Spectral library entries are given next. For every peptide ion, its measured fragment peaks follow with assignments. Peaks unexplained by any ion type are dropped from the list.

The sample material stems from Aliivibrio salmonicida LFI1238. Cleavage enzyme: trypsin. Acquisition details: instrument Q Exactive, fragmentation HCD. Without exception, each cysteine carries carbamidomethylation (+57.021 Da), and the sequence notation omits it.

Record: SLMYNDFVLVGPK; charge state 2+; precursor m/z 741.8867
1283.656; I=4 [y11+ isotope]
1282.650; I=3 [y11+]
1151.609; I=14 [y10+]
988.545; I=20 [y9+]
971.519; I=2 [y9-NH3+]
874.503; I=11 [y8+]
759.477; I=9 [y7+]
612.407; I=9 [y6+]
513.339; I=16 [y5+]
476.214; I=6 [int NDFV]
475.254; I=2 [int DFVL]
400.255; I=17 [y4+]
393.140; I=5 [int YND]
377.145; I=8 [int NDF]
362.170; I=5 [int DFV]
360.227; I=2 [int FVL]
332.163; I=11 [b3+]
314.153; I=2 [b3-H2O+]
301.187; I=43 [y3+]
295.111; I=6 [int MY]
283.176; I=2 [y3-H2O+]
278.113; I=4 [int YN]
267.116; I=26 [int MY-CO]
263.102; I=3 [int DF]
254.150; I=4 [int VGP]
247.144; I=2 [int FV]
245.131; I=2 [int LM]
244.165; I=11 [y2+]
235.107; I=2 [int DF-CO]
230.077; I=3 [int ND]
226.155; I=4 [y2-H2O+]
217.137; I=4 [int LM-CO]
213.160; I=3 [int VL]
201.123; I=71 [b2+]
185.165; I=4 [int VL-CO]
183.113; I=4 [b2-H2O+]
173.128; I=100 [a2+]
157.097; I=2 [int VG]
155.081; I=5 [int GP]
147.113; I=9 [y1+]
136.076; I=46 [Y immonium]
130.086; I=6 [y1-NH3+]
129.102; I=22 [y1-H2O+]
127.087; I=5 [int GP-CO]
120.081; I=34 [F immonium]
104.053; I=47 [M immonium]
Match probability: 99%

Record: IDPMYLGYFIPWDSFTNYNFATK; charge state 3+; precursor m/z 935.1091
1590.721; I=61 [y13+]
1573.704; I=14 [y13-NH3+]
1572.713; I=12 [y13-H2O+]
1493.667; I=18 [y12+]
1307.590; I=66 [y11+]
1290.571; I=14 [y11-NH3+]
1213.597; I=15 [b10+]
1192.561; I=45 [y10+]
1175.553; I=8 [y10-H2O+ isotope]
1174.550; I=8 [y10-H2O+]
1105.532; I=24 [y9+]
1100.511; I=38 [b9+]
958.461; I=72 [y8+]
953.443; I=29 [b8+]
941.441; I=7 [y8-NH3+]
857.415; I=39 [y7+]
796.365; I=42 [y13++ isotope]
795.864; I=38 [y13++]
790.378; I=15 [b7+]
786.861; I=15 [y13-H2O++]
743.371; I=37 [y6+]
733.359; I=25 [b6+]
725.333; I=28 [int PMYLGY]
620.275; I=47 [b5+]
580.308; I=32 [y5+]
562.271; I=13 [int PMYLG]
507.190; I=17 [int DPMY]
505.247; I=34 [int PMYL]
486.198; I=26 [int PWDS]
481.245; I=28 [int LGYF]
466.266; I=29 [y4+]
425.182; I=7 [int YNF]
399.166; I=100 [int PWD]
392.163; I=87 [int PMY]
368.160; I=41 [int GYF]
344.127; I=23 [int DPM]
334.176; I=22 [int YLG]
333.156; I=8 [int NFA]
326.170; I=12 [b3+]
319.197; I=38 [y3+]
248.160; I=37 [y2+]
230.150; I=8 [y2-H2O+]
229.118; I=21 [b2+]
201.123; I=11 [a2+]
Match probability: 99%

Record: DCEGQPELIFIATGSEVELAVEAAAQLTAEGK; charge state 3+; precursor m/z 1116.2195
1872.955; I=10 [y19+]
1500.800; I=25 [y15+]
1373.642; I=12 [b12+]
1371.741; I=20 [y14+]
1302.602; I=37 [b11+]
1258.666; I=75 [y13+]
1257.671; I=13 [y25-NH3++]
1189.515; I=31 [b10+]
1187.628; I=75 [y12+]
1088.560; I=97 [y11+]
1042.452; I=57 [b9+]
1024.442; I=12 [b9-H2O+]
959.517; I=87 [y10+]
929.369; I=33 [b8+]
888.479; I=98 [y9+]
817.441; I=100 [y8+]
816.280; I=12 [b7+]
746.404; I=48 [y7+]
729.378; I=21 [y7-NH3+]
728.395; I=14 [y7-H2O+]
713.427; I=24 [int PELIFI]
618.346; I=52 [y6+]
600.339; I=29 [y6-H2O+]
590.188; I=77 [b5+]
572.177; I=13 [b5-H2O+]
505.262; I=99 [y5+]
487.252; I=12 [y5-H2O+]
475.161; I=15 [int CEGQ]
468.246; I=11 [int QPEL]
462.129; I=26 [b4+]
453.272; I=24 [int PELI]
414.237; I=10 [int AQLT]
405.107; I=69 [b3+]
404.214; I=84 [y4+]
387.098; I=11 [b3-H2O+]
374.243; I=11 [int LIF]
371.192; I=13 [int AVEA]
343.161; I=10 [int EAAA]
340.187; I=64 [int PEL]
333.177; I=43 [y3+]
315.166; I=44 [y3-H2O+]
315.130; I=20 [int EGQ]
314.171; I=14 [int ELA]
313.187; I=11 [int AQL]
300.156; I=22 [int AVE]
297.120; I=24 [int EGQ-H2O]
290.080; I=12 [int CE]
276.065; I=73 [b2+]
272.124; I=17 [int EAA]
261.159; I=12 [int IF]
248.070; I=14 [a2+]
243.134; I=16 [int EL]
242.150; I=13 [int QL]
229.118; I=30 [int EV]
Match probability: 99%